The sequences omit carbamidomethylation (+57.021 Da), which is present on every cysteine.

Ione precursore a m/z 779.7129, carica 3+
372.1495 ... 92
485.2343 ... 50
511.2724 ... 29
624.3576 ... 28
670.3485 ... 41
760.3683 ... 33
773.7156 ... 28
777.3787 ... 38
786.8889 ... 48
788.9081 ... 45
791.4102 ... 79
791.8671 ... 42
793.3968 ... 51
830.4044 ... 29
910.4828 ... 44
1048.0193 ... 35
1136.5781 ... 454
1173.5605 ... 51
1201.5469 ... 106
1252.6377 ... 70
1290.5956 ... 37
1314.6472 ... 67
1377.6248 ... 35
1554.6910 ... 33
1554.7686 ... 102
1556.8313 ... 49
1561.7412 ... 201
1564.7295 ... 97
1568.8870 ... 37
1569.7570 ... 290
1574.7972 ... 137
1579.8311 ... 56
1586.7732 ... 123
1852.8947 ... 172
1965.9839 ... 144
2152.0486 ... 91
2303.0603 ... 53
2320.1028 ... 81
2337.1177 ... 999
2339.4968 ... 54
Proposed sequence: NAGEIGEMKDGVPEGTQLQAHR
Estimated probability: 90%
Mods: none
Molecular formula: C96H157N31O35S
Precursor mass error: -0.4 ppm
Share of listed intensity explained: 55%
Cleavages seen: 8 of 21
Neutral mass: 2336.117 Da
Identified fragments: 372.1495 is b4, 485.2343 is b5, 511.2724 is y4, 624.3576 is y5, 773.7156 is precursor-H2O+++, 910.4828 is y8, 1048.0193 is y19++, 1136.5781 is y10, 1173.5605 is a12, 1201.5469 is b12, 1852.8947 is y17, 1965.9839 is y18, 2152.0486 is y20, 2337.1177 is precursor

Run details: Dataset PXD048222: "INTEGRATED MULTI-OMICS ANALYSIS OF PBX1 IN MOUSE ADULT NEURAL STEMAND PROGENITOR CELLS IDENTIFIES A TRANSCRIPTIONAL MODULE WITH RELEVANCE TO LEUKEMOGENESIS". The sample is from Mus musculus. Peptides were produced with trypsin as the protease. The mass spectrometer used for acquisition was timsTOF Pro 2. Fragment peaks have been charge-reduced to 1+ wherever their charge could be determined.